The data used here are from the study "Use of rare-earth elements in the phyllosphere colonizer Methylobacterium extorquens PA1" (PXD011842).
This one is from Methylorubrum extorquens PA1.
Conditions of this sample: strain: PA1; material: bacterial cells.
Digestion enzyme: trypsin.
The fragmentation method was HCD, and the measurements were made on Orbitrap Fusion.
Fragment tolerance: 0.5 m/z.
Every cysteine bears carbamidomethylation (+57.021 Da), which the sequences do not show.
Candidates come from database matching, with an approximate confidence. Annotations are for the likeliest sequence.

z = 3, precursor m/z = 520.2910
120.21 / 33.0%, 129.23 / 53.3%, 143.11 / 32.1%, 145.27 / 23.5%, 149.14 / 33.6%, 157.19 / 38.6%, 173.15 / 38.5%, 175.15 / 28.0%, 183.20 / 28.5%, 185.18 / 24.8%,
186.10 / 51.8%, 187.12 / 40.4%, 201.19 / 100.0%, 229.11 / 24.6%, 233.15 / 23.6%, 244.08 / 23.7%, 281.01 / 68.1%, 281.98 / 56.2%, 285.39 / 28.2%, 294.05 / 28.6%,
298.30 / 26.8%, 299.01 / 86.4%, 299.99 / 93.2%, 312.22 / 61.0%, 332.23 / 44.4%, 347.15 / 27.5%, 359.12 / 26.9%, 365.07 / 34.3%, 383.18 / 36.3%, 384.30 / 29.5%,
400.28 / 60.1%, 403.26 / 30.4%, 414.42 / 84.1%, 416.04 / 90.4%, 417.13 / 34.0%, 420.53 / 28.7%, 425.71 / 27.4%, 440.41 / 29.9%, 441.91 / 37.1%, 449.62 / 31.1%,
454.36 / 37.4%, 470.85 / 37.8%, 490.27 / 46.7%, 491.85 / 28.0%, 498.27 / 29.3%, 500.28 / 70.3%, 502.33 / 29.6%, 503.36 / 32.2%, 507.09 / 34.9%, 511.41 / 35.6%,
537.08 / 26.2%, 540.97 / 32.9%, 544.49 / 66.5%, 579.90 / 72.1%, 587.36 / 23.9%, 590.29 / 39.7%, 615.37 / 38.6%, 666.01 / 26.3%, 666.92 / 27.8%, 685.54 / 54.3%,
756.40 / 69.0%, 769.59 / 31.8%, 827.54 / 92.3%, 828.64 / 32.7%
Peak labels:
175.15	y1
400.28	y3
685.54	y6
756.40	y7
827.54	y8
414.42	y8^2
470.85	y9^2
544.49	y10^2
579.90	y11^2
615.37	y12^2
666.01	y13^2
229.11	b2
498.27	y4-NH3
201.19	a2
120.21	imm. F
828.64	y8 13C
Peptide: EVTAAFLAAGIDPKR, 99%
Modified residues: none | Explained intensity: 31% | Neutral mass: 1557.851 Da